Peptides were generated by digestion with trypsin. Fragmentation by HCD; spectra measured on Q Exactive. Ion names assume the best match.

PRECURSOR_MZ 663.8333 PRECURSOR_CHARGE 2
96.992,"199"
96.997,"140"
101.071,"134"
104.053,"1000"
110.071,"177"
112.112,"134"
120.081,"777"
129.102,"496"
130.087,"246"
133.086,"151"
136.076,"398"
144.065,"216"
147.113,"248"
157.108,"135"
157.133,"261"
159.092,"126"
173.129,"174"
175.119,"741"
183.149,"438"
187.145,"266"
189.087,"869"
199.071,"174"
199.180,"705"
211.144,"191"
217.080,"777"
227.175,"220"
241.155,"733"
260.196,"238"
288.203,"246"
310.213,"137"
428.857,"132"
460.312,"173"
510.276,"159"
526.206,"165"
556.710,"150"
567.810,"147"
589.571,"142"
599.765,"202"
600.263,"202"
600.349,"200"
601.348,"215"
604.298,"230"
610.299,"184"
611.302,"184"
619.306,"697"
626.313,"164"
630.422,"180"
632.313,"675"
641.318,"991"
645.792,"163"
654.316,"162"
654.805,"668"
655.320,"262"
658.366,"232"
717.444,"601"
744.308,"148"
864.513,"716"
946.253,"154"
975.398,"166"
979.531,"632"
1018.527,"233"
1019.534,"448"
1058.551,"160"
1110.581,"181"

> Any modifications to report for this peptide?
No.

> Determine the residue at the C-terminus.
Residue: lysine (K).

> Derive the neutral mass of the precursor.
The expression (m/z − 1.00728) × 2 evaluates to 1325.652 Da.

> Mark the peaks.
y1: 147.113
y2: 260.196
y4: 460.312
y6: 630.422
y7: 717.444
y8: 864.513
y9: 979.531
y10: 1110.581
b2: 217.080
y1-H2O: 129.102
y1-NH3: 130.087
b2-H2O: 199.071
a2: 189.087
precursor-NH3²⁺: 655.320
M immonium: 104.053
F immonium: 120.081

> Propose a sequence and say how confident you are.
DTMDFSGLSLIK, very strong, 99%

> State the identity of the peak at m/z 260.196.
The ion at m/z 260.196 is y2, corresponding to the last 2 residues (IK), charge 1+.

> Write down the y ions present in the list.
y1, y2, y4, y6, y7, y8, y9 and y10.